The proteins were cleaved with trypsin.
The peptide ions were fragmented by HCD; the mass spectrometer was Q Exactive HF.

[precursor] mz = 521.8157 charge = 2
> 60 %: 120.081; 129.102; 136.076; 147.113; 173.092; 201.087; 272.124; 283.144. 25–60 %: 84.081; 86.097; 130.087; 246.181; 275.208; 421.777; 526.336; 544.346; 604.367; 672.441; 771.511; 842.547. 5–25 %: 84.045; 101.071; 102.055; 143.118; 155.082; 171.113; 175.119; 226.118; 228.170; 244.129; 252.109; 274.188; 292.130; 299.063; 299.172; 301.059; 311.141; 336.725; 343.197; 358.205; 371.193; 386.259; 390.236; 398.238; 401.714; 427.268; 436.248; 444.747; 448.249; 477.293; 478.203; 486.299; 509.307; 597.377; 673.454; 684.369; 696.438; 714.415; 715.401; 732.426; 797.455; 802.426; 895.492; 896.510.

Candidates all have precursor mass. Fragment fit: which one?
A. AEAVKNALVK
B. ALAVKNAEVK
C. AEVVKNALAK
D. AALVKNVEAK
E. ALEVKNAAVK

Selected: A, AEAVKNALVK. Matched b and y fragment ions: 15 for A, 6 for B, 6 for C, 5 for D and 5 for E.

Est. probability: 0.99
Peak identities: y1 (147.113) | y2 (246.181) | y5 (544.346) | y6 (672.441) | y6++ (336.725) | y7 (771.511) | y7++ (386.259) | y8 (842.547) | y8++ (421.777) | y9++ (486.299) | b2 (201.087) | b3 (272.124) | b4 (371.193) | b7 (684.369) | b8 (797.455) | y1-H2O (129.102) | y1-NH3 (130.087) | y2-H2O (228.170) | y9-H2O++ (477.293) | a2 (173.092) | a3 (244.129) | a4 (343.197) | int AV-CO (143.118) | int AV (171.113) | int NAL (299.172) | int NALV (398.238) | int KNAL (427.268) | immonium E-H2O (84.045) | immonium K-NH3 (84.081) | immonium L/I (86.097) | immonium E (102.055)
Further peaks fit a co-eluting peptide: FYQTIDKK, 2+, precursor 521.78. Ions: y2 (275.208) | b2 (311.141) | y3 (390.236) | y5 (604.367) | y6 (732.426) | y7 (895.492)